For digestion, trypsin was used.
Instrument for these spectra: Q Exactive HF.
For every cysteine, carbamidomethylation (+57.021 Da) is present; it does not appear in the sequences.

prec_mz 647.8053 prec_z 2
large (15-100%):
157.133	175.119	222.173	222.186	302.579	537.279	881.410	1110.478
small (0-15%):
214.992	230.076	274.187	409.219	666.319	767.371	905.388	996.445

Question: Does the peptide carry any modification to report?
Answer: No, there is none to report.

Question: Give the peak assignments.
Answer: {"157.13": "a2", "175.12": "y1", "230.08": "int ND", "409.22": "y3", "537.28": "y4", "666.32": "y5", "767.37": "y6", "881.41": "y7", "996.45": "y8", "1110.48": "y9"}

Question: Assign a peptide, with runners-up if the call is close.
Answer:
#1 AINDNTEQSFR [0.99]

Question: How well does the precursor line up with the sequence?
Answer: Error in ppm: +0.9 (calculated m/z 647.8047).

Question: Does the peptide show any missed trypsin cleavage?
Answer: No missed sites.

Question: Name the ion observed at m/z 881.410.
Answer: The ion y7 accounts for m/z 881.410: the last 7 residues (NTEQSFR), charge 1+.

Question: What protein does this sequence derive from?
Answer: PKHD-type hydroxylase At1g22950 family (KK1_011775, A0A151TER5), residues 131 to 141.